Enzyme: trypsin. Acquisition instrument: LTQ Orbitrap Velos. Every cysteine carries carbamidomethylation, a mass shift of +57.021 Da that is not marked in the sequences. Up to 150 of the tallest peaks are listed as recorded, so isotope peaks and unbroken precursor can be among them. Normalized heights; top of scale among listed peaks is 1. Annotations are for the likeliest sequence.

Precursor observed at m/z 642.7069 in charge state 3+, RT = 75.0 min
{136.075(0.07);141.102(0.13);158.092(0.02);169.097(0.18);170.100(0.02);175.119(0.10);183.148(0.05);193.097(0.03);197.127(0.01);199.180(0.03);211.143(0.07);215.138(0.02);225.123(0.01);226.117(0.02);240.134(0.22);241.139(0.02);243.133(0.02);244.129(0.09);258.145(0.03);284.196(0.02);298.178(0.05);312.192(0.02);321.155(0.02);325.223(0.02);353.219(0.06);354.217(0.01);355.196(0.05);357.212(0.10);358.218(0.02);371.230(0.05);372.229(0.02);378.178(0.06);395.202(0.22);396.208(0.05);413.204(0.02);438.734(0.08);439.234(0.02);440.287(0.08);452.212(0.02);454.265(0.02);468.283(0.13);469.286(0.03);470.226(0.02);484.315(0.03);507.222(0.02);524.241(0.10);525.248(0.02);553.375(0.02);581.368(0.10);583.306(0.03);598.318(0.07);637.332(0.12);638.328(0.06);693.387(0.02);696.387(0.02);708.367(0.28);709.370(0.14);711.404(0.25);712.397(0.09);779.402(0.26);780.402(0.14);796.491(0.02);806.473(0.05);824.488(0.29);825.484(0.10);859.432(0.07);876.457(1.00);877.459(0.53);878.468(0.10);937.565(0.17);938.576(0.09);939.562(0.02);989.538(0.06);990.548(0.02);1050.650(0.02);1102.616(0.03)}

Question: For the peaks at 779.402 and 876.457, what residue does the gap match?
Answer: The match is proline (P): gap 97.055, residue mass 97.053.

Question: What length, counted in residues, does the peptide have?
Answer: It has 18 residues.

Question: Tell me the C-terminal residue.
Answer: Arginine, written R.

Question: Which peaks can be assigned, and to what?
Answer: 175.119 is y1 +R | 395.202 is y3 +GY | 524.241 is y4 +E | 637.332 is y5 +L | 708.367 is y6 +A | 779.402 is y7 +A | 876.457 is y8 +P | 438.734 is y8²⁺ | 989.538 is y9 +L | 1102.616 is y10 +L | 244.129 is b2 +KD | 454.265 is b4 +PL | 598.318 is b6 +SG | 711.404 is b7 +L | 824.488 is b8 +L | 937.565 is b9 +L | 1050.650 is b10 +L | 158.092 is y1-NH3 | 321.155 is y2-NH3 | 378.178 is y3-NH3 | 507.222 is y4-NH3 | 859.432 is y8-NH3 | 226.117 is b2-H2O | 693.387 is b7-H2O | 806.473 is b8-H2O | 796.491 is a8 | 141.102 is internal PA-CO | 169.097 is internal PA | 183.148 is internal PL-CO | 211.143 is internal PL | 215.138 is internal LE-CO | 225.123 is internal LE-H2O | 240.134 is internal PAA | 243.133 is internal LE | 258.145 is internal LSG | 284.196 is internal GLL | 298.178 is internal PLS | 353.219 is internal LPAA | 355.196 is internal PLSG | 371.230 is internal LSGL | 413.204 is internal DPLS | 468.283 is internal PLSGL | 581.368 is internal PLSGLL | 136.075 is Imm-Y | 170.100 is internal PA M+1 | 241.139 is internal PAA M+1 | 396.208 is y3 M+1 | 439.234 is y8²⁺ M+1 | 469.286 is internal PLSGL M+1 | 525.248 is y4 M+1 | 709.370 is y6 M+1 | 780.402 is y7 M+1 | 825.484 is b8 M+1 | 877.459 is y8 M+1 | 878.468 is y8 M+2 | 938.576 is b9 M+1 | 990.548 is y9 M+1

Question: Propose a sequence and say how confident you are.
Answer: KDPLSGLLLLPAALEGYR
Assignment confidence: very high

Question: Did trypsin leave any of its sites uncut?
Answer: 1, on the C-terminal side of K1.